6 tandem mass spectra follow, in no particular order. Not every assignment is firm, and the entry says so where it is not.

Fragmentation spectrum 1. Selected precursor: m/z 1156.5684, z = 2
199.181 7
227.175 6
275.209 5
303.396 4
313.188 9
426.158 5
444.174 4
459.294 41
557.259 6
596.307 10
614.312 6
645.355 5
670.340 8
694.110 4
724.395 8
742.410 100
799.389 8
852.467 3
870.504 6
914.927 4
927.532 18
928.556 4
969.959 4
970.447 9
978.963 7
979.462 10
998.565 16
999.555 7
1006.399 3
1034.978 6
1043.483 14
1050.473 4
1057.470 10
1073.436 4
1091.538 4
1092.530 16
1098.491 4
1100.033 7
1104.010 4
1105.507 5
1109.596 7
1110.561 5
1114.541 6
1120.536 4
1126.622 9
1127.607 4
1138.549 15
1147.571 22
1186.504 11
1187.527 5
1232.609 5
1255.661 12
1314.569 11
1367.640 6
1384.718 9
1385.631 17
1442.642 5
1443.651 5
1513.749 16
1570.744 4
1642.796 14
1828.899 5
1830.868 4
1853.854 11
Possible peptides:
#1 ILEQE(+57.02)EEEEQAGKPGEPSKK (very likely)
Elemental formula: C97H158N26O39
Protein: Serrate RNA effector molecule homolog (SRRT, Q9BXP5)
Order taken from the database: G15-E16, P17-S18
Explained peaks:
199.181 7 = a2
227.175 6 = b2
275.209 5 = y2
303.396 4 = ?
313.188 9 = int(PSK)
426.158 5 = ?
444.174 4 = int(EQE(+57.02))
459.294 41 = y4
557.259 6 = int(LEQE(+57.02))
596.307 10 = int(PGEPSK)
614.312 6 = ?
645.355 5 = y6
670.340 8 = b5
694.110 4 = ?
724.395 8 = y7-H2O
742.410 100 = y7
799.389 8 = b6
852.467 3 = ?
870.504 6 = y8
914.927 4 = y16++
927.532 18 = y9
928.556 4 = ?
969.959 4 = y17-H2O++
970.447 9 = y17-NH3++
978.963 7 = y17++
979.462 10 = y17++ M+1
998.565 16 = y10
999.555 7 = ?
1006.399 3 = ?
1034.978 6 = y18-NH3++
1043.483 14 = y18++
1050.473 4 = ?
1057.470 10 = b8
1073.436 4 = ?
1091.538 4 = ?
1092.530 16 = ?
1098.491 4 = ?
1100.033 7 = y19++
1104.010 4 = ?
1105.507 5 = ?
1109.596 7 = y11-NH3
1110.561 5 = ?
1114.541 6 = ?
1120.536 4 = ?
1126.622 9 = y11
1127.607 4 = ?
1138.549 15 = ?
1147.571 22 = precursor-H2O++
1186.504 11 = b9
1187.527 5 = ?
1232.609 5 = ?
1255.661 12 = y12
1314.569 11 = b10
1367.640 6 = ?
1384.718 9 = y13
1385.631 17 = b11
1442.642 5 = b12
1443.651 5 = b12 M+1
1513.749 16 = y14
1570.744 4 = b13
1642.796 14 = y15
1828.899 5 = ?
1830.868 4 = ?
1853.854 11 = b16

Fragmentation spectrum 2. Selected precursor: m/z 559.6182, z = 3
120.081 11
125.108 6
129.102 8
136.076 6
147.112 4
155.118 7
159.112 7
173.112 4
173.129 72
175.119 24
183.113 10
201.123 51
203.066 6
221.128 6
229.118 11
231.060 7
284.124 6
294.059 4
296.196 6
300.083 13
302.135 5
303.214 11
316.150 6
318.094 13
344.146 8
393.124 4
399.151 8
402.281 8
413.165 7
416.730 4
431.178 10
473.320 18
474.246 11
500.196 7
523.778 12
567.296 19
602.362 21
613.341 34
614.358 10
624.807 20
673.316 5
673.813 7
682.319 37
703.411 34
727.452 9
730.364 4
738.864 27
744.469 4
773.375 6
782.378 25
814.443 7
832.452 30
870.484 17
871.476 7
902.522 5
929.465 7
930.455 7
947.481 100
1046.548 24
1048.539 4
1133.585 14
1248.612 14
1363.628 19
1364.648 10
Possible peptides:
#1 LSLDDSVDETEAVKR (near certain)
Elemental formula: C69H117N19O29
Protein: Serrate RNA effector molecule homolog (SRRT, Q9BXP5)
Termini: one end was not made by the enzyme
Order taken from the database: none
Explained peaks:
120.081 11 = ?
125.108 6 = ?
129.102 8 = ?
136.076 6 = ?
147.112 4 = ?
155.118 7 = ?
159.112 7 = ?
173.112 4 = ?
173.129 72 = a2
175.119 24 = y1
183.113 10 = b2-H2O
201.123 51 = b2
203.066 6 = int(DS)
221.128 6 = ?
229.118 11 = int(LD)
231.060 7 = int(DD)
284.124 6 = int(DSV-H2O)
294.059 4 = ?
296.196 6 = b3-H2O
300.083 13 = int(DDS-H2O)
302.135 5 = int(DSV)
303.214 11 = y2
316.150 6 = int(SLD)
318.094 13 = int(DDS)
344.146 8 = int(LDD)
393.124 4 = ?
399.151 8 = ?
402.281 8 = y3
413.165 7 = ?
416.730 4 = y7++
431.178 10 = int(SLDD)
473.320 18 = y4
474.246 11 = y8++
500.196 7 = ?
523.778 12 = y9++
567.296 19 = y10++
602.362 21 = y5
613.341 34 = ?
614.358 10 = ?
624.807 20 = y11++
673.316 5 = y12-H2O++
673.813 7 = y12-NH3++
682.319 37 = y12++
703.411 34 = y6
727.452 9 = ?
730.364 4 = b7
738.864 27 = y13++
744.469 4 = ?
773.375 6 = y14-H2O++
782.378 25 = y14++
814.443 7 = y7-H2O
832.452 30 = y7
870.484 17 = ?
871.476 7 = ?
902.522 5 = ?
929.465 7 = y8-H2O
930.455 7 = y8-NH3
947.481 100 = y8
1046.548 24 = y9
1048.539 4 = ?
1133.585 14 = y10
1248.612 14 = y11
1363.628 19 = y12
1364.648 10 = ?

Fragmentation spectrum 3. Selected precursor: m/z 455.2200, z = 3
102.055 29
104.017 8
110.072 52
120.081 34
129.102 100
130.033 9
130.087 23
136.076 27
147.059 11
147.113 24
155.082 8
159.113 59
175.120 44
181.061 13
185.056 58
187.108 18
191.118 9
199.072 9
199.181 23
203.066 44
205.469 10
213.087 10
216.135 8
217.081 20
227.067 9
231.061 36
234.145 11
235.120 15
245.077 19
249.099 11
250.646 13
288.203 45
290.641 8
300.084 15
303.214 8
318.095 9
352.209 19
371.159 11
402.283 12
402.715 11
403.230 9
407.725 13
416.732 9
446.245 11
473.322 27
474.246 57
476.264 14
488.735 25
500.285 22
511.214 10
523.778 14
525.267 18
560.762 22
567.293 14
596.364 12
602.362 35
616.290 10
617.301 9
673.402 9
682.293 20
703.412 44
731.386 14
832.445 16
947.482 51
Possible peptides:
#1 DDSVDETEAVKR (near certain)
Elemental formula: C54H90N16O25
Protein: Serrate RNA effector molecule homolog (SRRT, Q9BXP5)
Termini: one end was not made by the enzyme
Order taken from the database: none
Explained peaks:
102.055 29 = imm(E)
104.017 8 = ?
110.072 52 = ?
120.081 34 = ?
129.102 100 = ?
130.033 9 = ?
130.087 23 = ?
136.076 27 = ?
147.059 11 = ?
147.113 24 = ?
155.082 8 = ?
159.113 59 = ?
175.120 44 = y1
181.061 13 = ?
185.056 58 = ?
187.108 18 = ?
191.118 9 = ?
199.072 9 = ?
199.181 23 = ?
203.066 44 = a2
205.469 10 = ?
213.087 10 = ?
216.135 8 = ?
217.081 20 = ?
227.067 9 = ?
231.061 36 = b2
234.145 11 = ?
235.120 15 = ?
245.077 19 = ?
249.099 11 = ?
250.646 13 = ?
288.203 45 = ?
290.641 8 = ?
300.084 15 = b3-H2O
303.214 8 = y2
318.095 9 = b3
352.209 19 = y6++
371.159 11 = ?
402.283 12 = y3
402.715 11 = ?
403.230 9 = ?
407.725 13 = y7-H2O++
416.732 9 = y7++
446.245 11 = ?
473.322 27 = y4
474.246 57 = y8++
476.264 14 = ?
488.735 25 = ?
500.285 22 = ?
511.214 10 = ?
523.778 14 = y9++
525.267 18 = ?
560.762 22 = ?
567.293 14 = y10++
596.364 12 = ?
602.362 35 = y5
616.290 10 = y11-NH3++
617.301 9 = ?
673.402 9 = ?
682.293 20 = ?
703.412 44 = y6
731.386 14 = ?
832.445 16 = y7
947.482 51 = y8

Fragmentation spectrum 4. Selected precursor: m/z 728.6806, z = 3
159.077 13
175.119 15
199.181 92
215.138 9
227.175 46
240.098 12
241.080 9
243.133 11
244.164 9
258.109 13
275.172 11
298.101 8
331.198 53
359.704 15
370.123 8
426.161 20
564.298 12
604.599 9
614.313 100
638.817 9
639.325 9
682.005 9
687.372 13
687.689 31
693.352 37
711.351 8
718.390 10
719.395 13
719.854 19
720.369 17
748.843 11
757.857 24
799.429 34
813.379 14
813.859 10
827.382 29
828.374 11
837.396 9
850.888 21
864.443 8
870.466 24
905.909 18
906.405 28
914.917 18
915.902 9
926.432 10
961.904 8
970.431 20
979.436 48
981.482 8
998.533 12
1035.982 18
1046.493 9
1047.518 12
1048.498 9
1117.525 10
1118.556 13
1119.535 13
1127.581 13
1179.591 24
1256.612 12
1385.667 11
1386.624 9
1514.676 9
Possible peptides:
#1 ILEQE(+57.02)EEEEQAGKPGEPSK (likely)
#2 ILEQEE(+57.02)EEEQAGKPGEPSK (long shot)
Protein: Serrate RNA effector molecule homolog (SRRT, Q9BXP5)
Explained peaks, assuming the first:
159.077 13 = ?
175.119 15 = ?
199.181 92 = a2
215.138 9 = int(LE-CO)
227.175 46 = b2
240.098 12 = int(EQ-H2O)
241.080 9 = ?
243.133 11 = int(LE)
244.164 9 = ?
258.109 13 = int(EQ)
275.172 11 = ?
298.101 8 = ?
331.198 53 = y3
359.704 15 = ?
370.123 8 = ?
426.161 20 = ?
564.298 12 = y11++
604.599 9 = ?
614.313 100 = y6
638.817 9 = ?
639.325 9 = ?
682.005 9 = ?
687.372 13 = ?
687.689 31 = ?
693.352 37 = ?
711.351 8 = ?
718.390 10 = ?
719.395 13 = ?
719.854 19 = ?
720.369 17 = ?
748.843 11 = y14-H2O++
757.857 24 = y14++
799.429 34 = y8
813.379 14 = ?
813.859 10 = ?
827.382 29 = ?
828.374 11 = ?
837.396 9 = ?
850.888 21 = y15++
864.443 8 = ?
870.466 24 = y9
905.909 18 = y16-H2O++
906.405 28 = y16-NH3++
914.917 18 = y16++
915.902 9 = ?
926.432 10 = ?
961.904 8 = ?
970.431 20 = y17-H2O++
979.436 48 = y17++
981.482 8 = ?
998.533 12 = y10
1035.982 18 = y18++
1046.493 9 = ?
1047.518 12 = ?
1048.498 9 = ?
1117.525 10 = ?
1118.556 13 = ?
1119.535 13 = ?
1127.581 13 = y11
1179.591 24 = ?
1256.612 12 = y12
1385.667 11 = y13
1386.624 9 = ?
1514.676 9 = y14

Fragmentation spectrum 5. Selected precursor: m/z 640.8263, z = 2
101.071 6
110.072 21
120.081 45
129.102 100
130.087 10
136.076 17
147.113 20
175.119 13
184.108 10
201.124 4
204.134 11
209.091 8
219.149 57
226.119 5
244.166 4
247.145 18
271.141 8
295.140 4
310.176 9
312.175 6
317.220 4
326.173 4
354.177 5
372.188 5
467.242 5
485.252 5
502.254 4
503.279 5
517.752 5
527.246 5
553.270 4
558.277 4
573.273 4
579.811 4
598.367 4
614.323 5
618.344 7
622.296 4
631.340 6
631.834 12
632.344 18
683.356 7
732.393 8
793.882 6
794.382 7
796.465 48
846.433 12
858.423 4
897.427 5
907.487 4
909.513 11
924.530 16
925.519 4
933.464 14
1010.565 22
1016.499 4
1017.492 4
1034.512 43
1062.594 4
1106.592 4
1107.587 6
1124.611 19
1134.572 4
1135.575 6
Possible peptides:
#1 FVTSNTQE(+57.02)LGK (very likely)
Elemental formula: C55H89N15O20
Protein: Serrate RNA effector molecule homolog (SRRT, Q9BXP5)
Order taken from the database: F1-V2
Explained peaks:
101.071 6 = imm(Q)
110.072 21 = ?
120.081 45 = imm(F)
129.102 100 = y1-H2O
130.087 10 = y1-NH3
136.076 17 = ?
147.113 20 = y1
175.119 13 = ?
184.108 10 = ?
201.124 4 = ?
204.134 11 = y2
209.091 8 = ?
219.149 57 = a2
226.119 5 = ?
244.166 4 = ?
247.145 18 = b2
271.141 8 = ?
295.140 4 = ?
310.176 9 = ?
312.175 6 = ?
317.220 4 = y3
326.173 4 = ?
354.177 5 = ?
372.188 5 = ?
467.242 5 = y8++
485.252 5 = ?
502.254 4 = ?
503.279 5 = y4
517.752 5 = ?
527.246 5 = ?
553.270 4 = ?
558.277 4 = ?
573.273 4 = ?
579.811 4 = ?
598.367 4 = ?
614.323 5 = y5-NH3
618.344 7 = ?
622.296 4 = ?
631.340 6 = y5
631.834 12 = ?
632.344 18 = ?
683.356 7 = ?
732.393 8 = y6
793.882 6 = ?
794.382 7 = ?
796.465 48 = ?
846.433 12 = y7
858.423 4 = ?
897.427 5 = ?
907.487 4 = ?
909.513 11 = ?
924.530 16 = ?
925.519 4 = ?
933.464 14 = y8
1010.565 22 = ?
1016.499 4 = y9-H2O
1017.492 4 = y9-NH3
1034.512 43 = y9
1062.594 4 = ?
1106.592 4 = ?
1107.587 6 = ?
1124.611 19 = ?
1134.572 4 = ?
1135.575 6 = ?

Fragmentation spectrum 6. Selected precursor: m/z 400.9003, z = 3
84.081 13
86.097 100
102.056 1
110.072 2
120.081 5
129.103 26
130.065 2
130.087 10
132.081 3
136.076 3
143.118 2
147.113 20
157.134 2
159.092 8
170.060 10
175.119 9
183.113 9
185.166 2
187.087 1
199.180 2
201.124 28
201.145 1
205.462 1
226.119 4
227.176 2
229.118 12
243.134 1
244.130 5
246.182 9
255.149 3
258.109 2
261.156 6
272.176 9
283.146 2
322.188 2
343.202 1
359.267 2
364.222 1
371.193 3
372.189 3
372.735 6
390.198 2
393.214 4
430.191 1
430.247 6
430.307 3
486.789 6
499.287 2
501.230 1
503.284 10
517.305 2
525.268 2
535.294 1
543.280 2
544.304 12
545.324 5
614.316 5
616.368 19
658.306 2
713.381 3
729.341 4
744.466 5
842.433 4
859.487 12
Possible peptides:
#1 LDIDKADAIVK (near certain)
Elemental formula: C53H93N13O18
Protein: Serrate RNA effector molecule homolog (SRRT, Q9BXP5)
Termini: one end was not made by the enzyme
Order taken from the database: none
Explained peaks:
84.081 13 = imm(K-NH3)
86.097 100 = imm(L/I)
102.056 1 = ?
110.072 2 = ?
120.081 5 = ?
129.103 26 = y1-H2O
130.065 2 = ?
130.087 10 = y1-NH3
132.081 3 = ?
136.076 3 = ?
143.118 2 = ?
147.113 20 = y1
157.134 2 = ?
159.092 8 = ?
170.060 10 = ?
175.119 9 = ?
183.113 9 = ?
185.166 2 = ?
187.087 1 = ?
199.180 2 = ?
201.124 28 = a2
201.145 1 = ?
205.462 1 = ?
226.119 4 = ?
227.176 2 = ?
229.118 12 = b2
243.134 1 = ?
244.130 5 = int(DK)
246.182 9 = y2
255.149 3 = ?
258.109 2 = int(ADA)
261.156 6 = ?
272.176 9 = ?
283.146 2 = ?
322.188 2 = ?
343.202 1 = ?
359.267 2 = y3
364.222 1 = y7-NH3++
371.193 3 = int(ADAI)
372.189 3 = ?
372.735 6 = y7++
390.198 2 = ?
393.214 4 = ?
430.191 1 = int(DKAD)
430.247 6 = y8++
430.307 3 = y4
486.789 6 = y9++
499.287 2 = ?
501.230 1 = ?
503.284 10 = ?
517.305 2 = ?
525.268 2 = ?
535.294 1 = y10-H2O++
543.280 2 = ?
544.304 12 = y10++
545.324 5 = y5
614.316 5 = ?
616.368 19 = y6
658.306 2 = ?
713.381 3 = ?
729.341 4 = ?
744.466 5 = y7
842.433 4 = b8
859.487 12 = y8

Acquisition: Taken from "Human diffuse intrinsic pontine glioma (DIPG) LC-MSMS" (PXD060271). Material from Homo sapiens was analysed. Conditions of this sample: material: cells; extract: anti-Flag immunoprecipitation. Protein digestion was performed with trypsin. Instrument: Q Exactive HF, HCD.